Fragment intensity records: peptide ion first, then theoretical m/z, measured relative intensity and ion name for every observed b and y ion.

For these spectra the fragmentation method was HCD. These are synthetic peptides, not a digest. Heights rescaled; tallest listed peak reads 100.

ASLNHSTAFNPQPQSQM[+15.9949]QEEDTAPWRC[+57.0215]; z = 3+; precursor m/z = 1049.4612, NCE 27
939.891 100 = y15 2+
618.282 58 = y4
1043.490 51 = b10
1268.602 46 = b12
1052.447 33 = y17 2+
929.448 21 = b9
689.319 13 = y5
634.805 10 = b12 2+
782.379 9 = b8
790.366 9 = y6
1109.468 8 = y18 2+
1034.436 8 = y8
905.393 4 = y7
1265.051 4 = b23 2+
335.150 4 = y2
522.249 4 = b10 2+
570.775 4 = b11 2+
827.335 3 = y13 2+
1163.479 3 = y9

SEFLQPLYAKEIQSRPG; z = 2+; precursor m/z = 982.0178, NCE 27
1358.743 100 = y12
364.150 42 = b3
679.875 37 = y12 2+
477.234 22 = b4
985.543 17 = y9
217.082 11 = b2
873.981 11 = y15 2+
1148.606 11 = y10
786.410 10 = y7
1486.801 9 = y13
895.975 9 = b15 2+
605.293 8 = b5
743.904 7 = y13 2+
914.505 7 = y8
800.446 6 = y14 2+
1261.690 5 = y11
657.368 4 = y6
978.493 4 = b8
544.284 3 = y5

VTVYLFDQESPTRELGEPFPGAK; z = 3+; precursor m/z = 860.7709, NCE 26
1002.987 100 = y18 2+
1141.060 69 = y20 2+
1059.529 65 = y19 2+
372.224 52 = y4
929.453 50 = y17 2+
201.123 39 = b2
1190.595 31 = y21 2+
616.345 28 = y6
699.872 24 = y13 2+
871.939 23 = y16 2+
743.388 23 = y14 2+
802.409 15 = y8
807.910 14 = y15 2+
463.255 14 = b4
147.113 11 = y1
1241.118 11 = y22 2+
300.192 8 = b3
576.339 7 = b5
1044.536 6 = y10
651.346 4 = y12 2+

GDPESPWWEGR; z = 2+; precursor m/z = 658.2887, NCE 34
830.394 100 = y6
917.426 73 = y7
1046.469 28 = y8
547.262 21 = y4
232.140 17 = y2
733.342 16 = y5
572.265 15 = y9 2+
415.701 12 = y6 2+
1143.522 12 = y9
361.183 10 = y3
486.183 9 = b5
270.108 4 = b3
175.119 4 = y1
173.056 4 = b2
459.217 3 = y7 2+
399.151 3 = b4
367.174 1 = y5 2+

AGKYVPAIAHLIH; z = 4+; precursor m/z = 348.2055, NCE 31
156.077 100 = y1
519.293 34 = b5
519.304 34 = y4
590.341 31 = y5
436.255 29 = b9 2+
436.261 29 = y8 2+
269.161 28 = y2
291.176 24 = y8 3+
420.224 23 = b4
387.735 22 = y7 2+
295.674 21 = y5 2+
235.147 20 = y6 3+
260.156 19 = y4 2+
382.245 18 = y3
352.216 14 = y6 2+
257.161 13 = b3
703.425 12 = y6
774.462 10 = y7
129.066 3 = b2
871.504 2 = b9
871.515 2 = y8

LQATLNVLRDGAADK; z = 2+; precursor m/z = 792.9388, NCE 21
461.235 100 = y5
1124.642 69 = b10
672.367 65 = y13 2+
719.886 64 = b14 2+
242.150 52 = b2
147.113 50 = y1
1438.765 50 = b14
262.140 37 = y2
1343.728 34 = y13
1323.738 34 = b13
845.448 23 = y8
736.397 22 = y14 2+
732.363 21 = y7
1009.615 20 = b9
333.177 20 = y3
636.849 16 = y12 2+
313.187 14 = b3
576.262 13 = y6
1171.643 13 = y11
626.854 13 = b12 2+
414.235 12 = b4
740.430 12 = b7
944.516 10 = y9
527.319 9 = b5

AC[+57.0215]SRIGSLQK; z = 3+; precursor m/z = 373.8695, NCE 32
444.767 100 = y8 2+
524.782 84 = y9 2+
147.113 65 = y1
532.309 19 = y5
232.075 15 = b2
732.346 8 = b7
275.171 7 = y2